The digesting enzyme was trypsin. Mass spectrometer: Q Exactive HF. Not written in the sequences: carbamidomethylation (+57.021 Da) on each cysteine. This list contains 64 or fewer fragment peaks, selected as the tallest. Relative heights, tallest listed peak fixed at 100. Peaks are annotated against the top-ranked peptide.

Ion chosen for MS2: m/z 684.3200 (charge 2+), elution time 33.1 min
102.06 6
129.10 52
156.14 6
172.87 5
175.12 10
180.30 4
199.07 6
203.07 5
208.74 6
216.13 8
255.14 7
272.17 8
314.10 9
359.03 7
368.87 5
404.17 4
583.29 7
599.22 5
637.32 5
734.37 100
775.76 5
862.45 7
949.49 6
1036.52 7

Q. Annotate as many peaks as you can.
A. y1 = 175.12; y2 = 272.17; y5 = 637.32; y6 = 734.37; y7 = 862.45; y8 = 949.49; y9 = 1036.52; y10 2+ = 583.29; b2 = 203.07; y2-NH3 = 255.14; b3-H2O = 314.10; internal SK = 216.13; immonium E = 102.06

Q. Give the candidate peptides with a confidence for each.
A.
* DSESSKPSFMPR (prob. 99%)

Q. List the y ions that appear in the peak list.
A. y1, y2, y5, y6, y7, y8, y9 and y10.

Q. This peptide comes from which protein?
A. E3 ubiquitin-protein ligase HECTD3 (HECTD3, Q5T447), residues 462 to 473.

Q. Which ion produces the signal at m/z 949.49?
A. The m/z 949.49 peak is y8, meaning the last 8 residues (SKPSFMPR), charge 1+.

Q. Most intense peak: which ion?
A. Peak m/z 734.37 -> y6: the last 6 residues (PSFMPR), charge 1+.